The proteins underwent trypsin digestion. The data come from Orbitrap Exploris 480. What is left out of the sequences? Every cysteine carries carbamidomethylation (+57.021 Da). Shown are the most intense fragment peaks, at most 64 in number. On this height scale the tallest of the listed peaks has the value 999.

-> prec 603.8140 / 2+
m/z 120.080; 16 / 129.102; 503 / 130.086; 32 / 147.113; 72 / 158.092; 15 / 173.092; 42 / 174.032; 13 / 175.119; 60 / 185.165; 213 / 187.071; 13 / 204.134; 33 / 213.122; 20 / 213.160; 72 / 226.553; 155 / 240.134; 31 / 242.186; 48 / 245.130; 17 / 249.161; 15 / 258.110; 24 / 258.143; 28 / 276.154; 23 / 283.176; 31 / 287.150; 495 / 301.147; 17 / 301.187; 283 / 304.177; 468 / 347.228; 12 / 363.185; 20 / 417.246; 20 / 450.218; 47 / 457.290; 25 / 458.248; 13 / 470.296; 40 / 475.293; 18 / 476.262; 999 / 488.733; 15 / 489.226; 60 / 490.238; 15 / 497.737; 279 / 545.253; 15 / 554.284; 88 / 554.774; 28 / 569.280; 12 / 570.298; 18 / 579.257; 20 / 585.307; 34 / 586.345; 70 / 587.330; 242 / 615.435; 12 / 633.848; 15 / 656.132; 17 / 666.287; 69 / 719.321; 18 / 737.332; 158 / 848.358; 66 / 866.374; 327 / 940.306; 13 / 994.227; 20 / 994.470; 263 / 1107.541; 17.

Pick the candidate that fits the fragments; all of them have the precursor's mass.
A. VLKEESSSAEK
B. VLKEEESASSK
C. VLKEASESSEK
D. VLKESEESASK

Candidate C.

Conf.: near certain, 99%
Peak labels: {"y1-H2O": 129.10, "y8": 866.37, "y9^2": 497.74, "y9": 994.47, "a2": 185.17, "y7": 737.33, "y10^2": 554.28, "b2": 213.16, "y1": 147.11, "y6": 666.29, "y8-H2O": 848.36, "y9-NH3^2": 489.23, "y4": 450.22, "b4": 470.30, "y1-NH3": 130.09, "y2-H2O": 258.14, "y2": 276.15, "y3": 363.19, "y5": 579.26, "y7-H2O": 719.32, "y10": 1107.54, "y9-H2O^2": 488.73}